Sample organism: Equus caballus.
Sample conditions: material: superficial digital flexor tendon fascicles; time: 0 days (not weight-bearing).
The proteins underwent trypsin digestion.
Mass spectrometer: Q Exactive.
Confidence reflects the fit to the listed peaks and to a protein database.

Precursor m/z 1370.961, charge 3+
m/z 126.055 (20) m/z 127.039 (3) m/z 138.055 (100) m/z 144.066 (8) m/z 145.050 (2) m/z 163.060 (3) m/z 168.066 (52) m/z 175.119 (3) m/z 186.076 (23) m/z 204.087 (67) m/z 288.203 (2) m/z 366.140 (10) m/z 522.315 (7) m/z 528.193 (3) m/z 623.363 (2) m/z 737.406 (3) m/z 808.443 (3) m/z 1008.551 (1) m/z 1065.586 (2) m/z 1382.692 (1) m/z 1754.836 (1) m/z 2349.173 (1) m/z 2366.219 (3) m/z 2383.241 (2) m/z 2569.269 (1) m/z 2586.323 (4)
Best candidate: LGLSFNSISAVDNGSLANTPHLR carrying about 1728 Da of N-glycan of unsettled composition (fairly high, 90%)
Observed mass: 4109.861 Da
Marked peaks:
| m/z | ion |
|---|---|
| 175.119 | y1 |
| 288.203 | y2 |
| 522.315 | y4 |
| 623.363 | y5 |
| 737.406 | y6 |
| 808.443 | y7 |
| 1008.551 | y9 |
| 1065.586 | y10 |
| 138.055 | HexNAc fragment oxonium |
| 144.066 | HexNAc fragment oxonium |
| 168.066 | HexNAc-2H2O oxonium |
| 186.076 | HexNAc-H2O oxonium |
| 204.087 | HexNAc oxonium |
| 366.140 | HexHexNAc oxonium |
| 528.193 | Hex2HexNAc oxonium |
| 2383.241 | Y0 |
| 2586.323 | Y1 |